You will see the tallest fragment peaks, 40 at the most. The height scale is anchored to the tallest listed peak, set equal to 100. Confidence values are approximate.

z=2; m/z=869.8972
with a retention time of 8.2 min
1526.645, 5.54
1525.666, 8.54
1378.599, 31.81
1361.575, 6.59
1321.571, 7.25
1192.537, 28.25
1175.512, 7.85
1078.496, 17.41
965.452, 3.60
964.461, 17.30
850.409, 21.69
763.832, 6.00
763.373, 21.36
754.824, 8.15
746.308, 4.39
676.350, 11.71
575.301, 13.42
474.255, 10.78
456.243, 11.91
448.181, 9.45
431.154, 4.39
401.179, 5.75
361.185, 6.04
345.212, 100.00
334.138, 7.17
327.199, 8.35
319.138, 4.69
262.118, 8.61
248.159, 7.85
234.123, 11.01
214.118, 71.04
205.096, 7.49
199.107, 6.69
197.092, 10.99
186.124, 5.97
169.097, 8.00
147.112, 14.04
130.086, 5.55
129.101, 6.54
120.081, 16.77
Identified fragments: {"imm F": 120.081, "y1-H2O": 129.101, "y1-NH3": 130.086, "y1": 147.112, "a2": 186.124, "b2-NH3": 197.092, "PT internal": 199.107, "FG internal": 205.096, "b2": 214.118, "NF-CO internal": 234.123, "y2": 248.159, "NF internal": 262.118, "NFG internal": 319.138, "y3-H2O": 327.199, "FGE internal": 334.138, "y3": 345.212, "b3": 361.185, "b4-NH3": 401.179, "NFGE internal": 448.181, "y4-H2O": 456.243, "y4": 474.255, "y5": 575.301, "y6": 676.350, "y14-NH3 2+": 754.824, "y7": 763.373, "y8": 850.409, "y9": 964.461, "y10": 1078.496, "y11-NH3": 1175.512, "y11": 1192.537, "y12": 1321.571, "y13-NH3": 1361.575, "y13": 1378.599, "y14": 1525.666}
Sequence: VNFGENNNSSTTEPTK
Posterior probability: 99%
Competing matches: none close
Formula: C71H111N21O30
Calculated monoisotopic mass: 1737.7806 Da
Precursor error: -0.4 ppm
Share of listed intensity explained: 94%
Measured neutral mass: 1737.780 Da

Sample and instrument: The study's record names Dictyostelium discoideum and Salmonella enterica subsp. enterica serovar Typhimurium str. 14028S. Vacuole-enriched fractions run on NuPAGE 4-12% gel, each lane cut into 10 slices, reduced, alkylated, in-gel trypsin digestion, C18 desalting; nano-LC (EASY-nLC 1000, 15 cm C18, 30 min gradient) on Q Exactive Plus, DDA top-10 HCD. Experimental condition: fraction: gel slice 6. Proteolysis was carried out with trypsin. The fragments were produced by HCD.